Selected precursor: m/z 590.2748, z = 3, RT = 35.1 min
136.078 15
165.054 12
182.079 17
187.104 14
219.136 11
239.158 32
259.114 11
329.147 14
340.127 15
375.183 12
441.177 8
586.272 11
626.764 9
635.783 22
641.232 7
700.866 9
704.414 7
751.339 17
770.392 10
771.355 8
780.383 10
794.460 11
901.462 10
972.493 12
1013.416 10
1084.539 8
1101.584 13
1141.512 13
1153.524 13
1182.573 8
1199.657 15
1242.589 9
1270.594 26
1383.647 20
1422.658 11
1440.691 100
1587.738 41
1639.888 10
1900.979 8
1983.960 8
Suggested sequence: SDHEATLRCWALGFY (almost certain)
Modifications: none
Calculated mass: 1767.8039 Da
Explained intensity: 50%
Cleavages seen: 7 of 14
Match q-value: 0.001
Order not fixed by the main ion series: S1-H3, E4-T6, L7-C9, W10-A11
Interpreted peaks:
* 182.08 = y1
* 329.15 = y2
* 340.13 = b3
* 641.23 = b6
* 1013.42 = b9
* 1270.59 = b11
* 635.78 = b11 2+
* 1383.65 = b12
* 1440.69 = b13
* 1587.74 = b14
* 626.76 = b11-H2O 2+
* 1422.66 = b13-H2O
* 136.08 = imm Y

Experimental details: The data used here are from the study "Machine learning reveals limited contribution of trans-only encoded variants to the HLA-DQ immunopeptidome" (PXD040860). The sample was sourced from Homo sapiens. The sample: run type: fraction series; strain: IHW09052; material: HLA-homozygous B lymphoblastoid cells; medium: RPMI with 15% fetal bovine serum and sodium pyruvate; extract: HLA-DQ-bound peptides (SPVL3 antibody affinity eluate); fraction: RP-HPLC fraction 26. Note that the peptides were measured with no protease digestion. MS instrument: TripleTOF 5600.